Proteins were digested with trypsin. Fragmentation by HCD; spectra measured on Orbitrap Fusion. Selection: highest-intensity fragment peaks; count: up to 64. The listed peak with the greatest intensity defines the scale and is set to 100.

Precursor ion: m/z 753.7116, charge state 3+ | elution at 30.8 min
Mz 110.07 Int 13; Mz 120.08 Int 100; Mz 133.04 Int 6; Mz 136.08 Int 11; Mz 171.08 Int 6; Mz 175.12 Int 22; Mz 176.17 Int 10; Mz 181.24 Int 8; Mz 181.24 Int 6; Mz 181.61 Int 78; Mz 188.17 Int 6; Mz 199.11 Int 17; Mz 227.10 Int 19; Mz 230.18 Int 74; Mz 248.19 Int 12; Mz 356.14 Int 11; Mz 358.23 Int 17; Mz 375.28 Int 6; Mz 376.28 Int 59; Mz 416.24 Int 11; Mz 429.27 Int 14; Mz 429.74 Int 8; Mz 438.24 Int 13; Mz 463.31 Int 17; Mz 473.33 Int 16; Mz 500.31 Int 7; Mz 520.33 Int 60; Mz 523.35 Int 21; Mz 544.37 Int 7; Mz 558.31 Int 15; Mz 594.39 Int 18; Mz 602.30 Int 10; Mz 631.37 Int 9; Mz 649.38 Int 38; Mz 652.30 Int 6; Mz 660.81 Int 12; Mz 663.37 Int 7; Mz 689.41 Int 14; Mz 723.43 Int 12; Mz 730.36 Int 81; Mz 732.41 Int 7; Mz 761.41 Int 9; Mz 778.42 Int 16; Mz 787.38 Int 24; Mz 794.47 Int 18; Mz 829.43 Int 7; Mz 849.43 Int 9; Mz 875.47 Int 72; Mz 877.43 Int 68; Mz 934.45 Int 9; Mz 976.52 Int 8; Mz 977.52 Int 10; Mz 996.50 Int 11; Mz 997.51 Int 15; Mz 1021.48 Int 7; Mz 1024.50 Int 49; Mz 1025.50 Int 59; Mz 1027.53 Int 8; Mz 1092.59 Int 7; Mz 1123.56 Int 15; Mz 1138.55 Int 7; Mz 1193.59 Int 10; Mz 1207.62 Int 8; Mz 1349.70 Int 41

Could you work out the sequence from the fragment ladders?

Precursor m/z 753.7116, charge 3+, neutral mass 2258.113 Da.

Reading the y ions from the C-terminus, with water plus a proton (19.018) as the start:
y1 376.28: +357.26 = K(+229.16)
y2 463.31: +87.03 = S
y3 520.33: +57.02 = G
y4 649.38: +129.05 = E
y5 778.42: +129.04 = E
y6 875.47: +97.05 = P
y7 976.52: +101.05 = T
From the end of the y ladder to the whole peptide (MH+): 1282.60 = an unread stretch

Start at 1.007 (a proton) and follow the b series from the N-terminus:
b1 358.23: +357.22 = Q with the terminal +229.16
b2 429.27: +71.04 = A
b3 558.31: +129.04 = E
b5 730.36: +172.05 = a gap that fits D + G (order open)
b6 877.43: +147.07 = F
b7 1024.50: +147.07 = F
b8 1123.56: +99.06 = V

Given the precursor mass, the b ion at 1123.56 and the y ion at 976.52 break bonds that are 160.05 apart: C(+57.02)

These singly charged ions give only part of the sequence: (tmt)-QAE{172.05}FFVC(cam)TPEEGSK(tmt).

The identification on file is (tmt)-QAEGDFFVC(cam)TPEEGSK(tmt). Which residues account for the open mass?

172.05: GD, 172.048 by calculation
Calculated mass 2258.093 Da; observed 2258.113 Da.

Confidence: firm, 99%
Interpreted peaks:
120.08,immonium F
133.04,immonium C(cam)
199.11,internal-TP
358.23,b1
376.28,y1
429.27,b2
429.74,y6-NH3^2+
438.24,y6^2+
463.31,y2
520.33,y3
558.31,b3
631.37,y4-H2O
649.38,y4
730.36,b5
778.42,y5
875.47,y6
877.43,b6
976.52,y7
977.52,y7 isotope
996.50,a7
1024.50,b7
1025.50,b7 isotope
1123.56,b8